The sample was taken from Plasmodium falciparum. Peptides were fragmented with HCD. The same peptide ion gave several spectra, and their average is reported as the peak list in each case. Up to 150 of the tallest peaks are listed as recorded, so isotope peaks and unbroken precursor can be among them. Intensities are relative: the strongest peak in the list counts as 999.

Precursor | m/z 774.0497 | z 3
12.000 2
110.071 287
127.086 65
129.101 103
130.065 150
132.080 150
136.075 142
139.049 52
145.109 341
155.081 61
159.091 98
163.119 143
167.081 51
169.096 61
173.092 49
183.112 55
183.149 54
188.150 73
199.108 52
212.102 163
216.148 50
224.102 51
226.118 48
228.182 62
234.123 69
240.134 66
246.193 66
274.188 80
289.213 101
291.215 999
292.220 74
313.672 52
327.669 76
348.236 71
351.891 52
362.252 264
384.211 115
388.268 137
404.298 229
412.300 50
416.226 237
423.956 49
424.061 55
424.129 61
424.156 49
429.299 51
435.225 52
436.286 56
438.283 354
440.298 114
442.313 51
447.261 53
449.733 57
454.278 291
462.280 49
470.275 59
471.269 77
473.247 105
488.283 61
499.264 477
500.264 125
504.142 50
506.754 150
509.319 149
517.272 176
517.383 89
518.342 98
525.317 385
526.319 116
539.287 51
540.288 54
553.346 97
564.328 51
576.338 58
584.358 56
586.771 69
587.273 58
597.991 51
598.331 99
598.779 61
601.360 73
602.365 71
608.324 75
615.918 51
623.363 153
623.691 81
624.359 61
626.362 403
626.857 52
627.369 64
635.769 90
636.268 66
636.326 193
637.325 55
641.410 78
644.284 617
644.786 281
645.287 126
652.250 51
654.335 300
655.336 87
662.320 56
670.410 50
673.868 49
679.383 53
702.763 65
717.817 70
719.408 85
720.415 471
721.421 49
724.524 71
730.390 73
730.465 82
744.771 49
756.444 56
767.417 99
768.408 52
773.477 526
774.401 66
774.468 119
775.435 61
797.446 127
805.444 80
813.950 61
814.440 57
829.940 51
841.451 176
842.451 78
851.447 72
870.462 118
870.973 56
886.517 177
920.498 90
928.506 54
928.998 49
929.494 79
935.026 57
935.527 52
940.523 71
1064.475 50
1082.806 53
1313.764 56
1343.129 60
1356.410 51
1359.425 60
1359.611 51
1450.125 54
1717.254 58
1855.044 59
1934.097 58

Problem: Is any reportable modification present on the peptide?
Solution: The answer is yes: an iTRAQ 4-plex tag on the N-terminus, carbamidomethylation on C9 and an iTRAQ 4-plex tag on K17.

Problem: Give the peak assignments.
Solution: y1 (291.215); y2 (438.283); y3 (525.317); y4 (626.362); y6 (886.517); b1 (216.148); b3 (416.226); b4 (517.272); b5 (654.335); b5²⁺ (327.669); b6 (767.417); b6²⁺ (384.211); b7²⁺ (449.733); b8²⁺ (506.754); b9²⁺ (586.771); b10²⁺ (644.284); b11²⁺ (717.817); y1-NH3 (274.188); b4-H2O (499.264); b5-H2O (636.326); b10-NH3²⁺ (635.769); a1 (188.150); int(AT-H2O) (155.081); int(AT) (173.092); immonium H (110.071); whole tag (145.109); y1 isotope (292.220); b4-H2O isotope (500.264); y3 isotope (526.319); b9²⁺ isotope (587.273); y4 isotope (627.369); b10-NH3²⁺ isotope (636.268); b5-H2O isotope (637.325); b10²⁺ isotope (644.786); b10²⁺ 2nd isotope (645.287); b5 isotope (655.336); b6 isotope (768.408)

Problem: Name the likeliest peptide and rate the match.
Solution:
  (+144.10)-AEATHLMNC(+57.02)DFLFTSFK(+144.10) - very high

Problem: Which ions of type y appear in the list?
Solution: y1, y2, y3, y4 and y6.